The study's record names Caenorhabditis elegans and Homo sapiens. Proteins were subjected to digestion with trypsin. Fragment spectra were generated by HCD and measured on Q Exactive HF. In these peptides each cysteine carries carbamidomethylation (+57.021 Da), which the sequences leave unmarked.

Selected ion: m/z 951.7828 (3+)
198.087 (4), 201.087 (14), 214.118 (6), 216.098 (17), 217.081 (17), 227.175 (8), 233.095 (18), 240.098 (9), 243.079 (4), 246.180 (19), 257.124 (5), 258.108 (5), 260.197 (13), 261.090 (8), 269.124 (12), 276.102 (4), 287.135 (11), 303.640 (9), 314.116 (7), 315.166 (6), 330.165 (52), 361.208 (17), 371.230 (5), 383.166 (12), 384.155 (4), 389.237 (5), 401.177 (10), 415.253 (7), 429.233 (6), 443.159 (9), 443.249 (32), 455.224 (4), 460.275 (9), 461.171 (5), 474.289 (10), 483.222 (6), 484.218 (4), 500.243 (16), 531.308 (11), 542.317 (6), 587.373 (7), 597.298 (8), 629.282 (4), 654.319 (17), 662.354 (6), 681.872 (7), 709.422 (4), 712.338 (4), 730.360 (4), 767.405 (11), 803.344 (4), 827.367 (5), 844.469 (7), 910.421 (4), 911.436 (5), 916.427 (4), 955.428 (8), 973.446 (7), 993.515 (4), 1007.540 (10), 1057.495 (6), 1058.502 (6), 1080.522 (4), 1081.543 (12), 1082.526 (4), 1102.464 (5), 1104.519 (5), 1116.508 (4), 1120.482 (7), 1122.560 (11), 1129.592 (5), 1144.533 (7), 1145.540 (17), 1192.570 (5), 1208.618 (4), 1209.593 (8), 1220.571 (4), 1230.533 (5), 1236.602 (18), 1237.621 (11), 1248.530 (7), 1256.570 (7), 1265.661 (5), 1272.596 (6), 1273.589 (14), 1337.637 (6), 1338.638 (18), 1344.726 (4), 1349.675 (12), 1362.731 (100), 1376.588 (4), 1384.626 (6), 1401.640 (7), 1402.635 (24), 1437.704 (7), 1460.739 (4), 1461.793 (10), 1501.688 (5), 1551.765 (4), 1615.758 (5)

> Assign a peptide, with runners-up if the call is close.
1. EMAEIRDQM[+15.9949]QQQLNDYEQLLDVK	0.99

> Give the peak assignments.
a2 = 233.095, b2-18 = 243.079, y2 = 246.180, b2 = 261.090, b3-18 = 314.116, y3 = 361.208, b4-18 = 443.159, b4 = 461.171, y4 = 474.289, y5 = 587.373, b6-18 = 712.338, b6 = 730.360, b7-18 = 827.367, y7 = 844.469, b8-18 = 955.428, b8 = 973.446, y8 = 1007.540, b9-18 = 1102.464, b9 = 1120.482, y9 = 1122.560, b10-18 = 1230.533, y10 = 1236.602, b10 = 1248.530, y11 = 1349.675, b11 = 1376.588, y12-17 = 1460.739
Likely co-fragmented peptide: NATNVEQSFM[+15.9949]TMAAEIK, 2+, precursor 950.94. Ions: y2 = 260.197, b3 = 287.135, y3 = 389.237, b4 = 401.177, y4 = 460.275, b5 = 500.243, y5 = 531.308, y6 = 662.354, y9 = 1057.495, y10 = 1144.533, y11 = 1272.596, y12 = 1401.640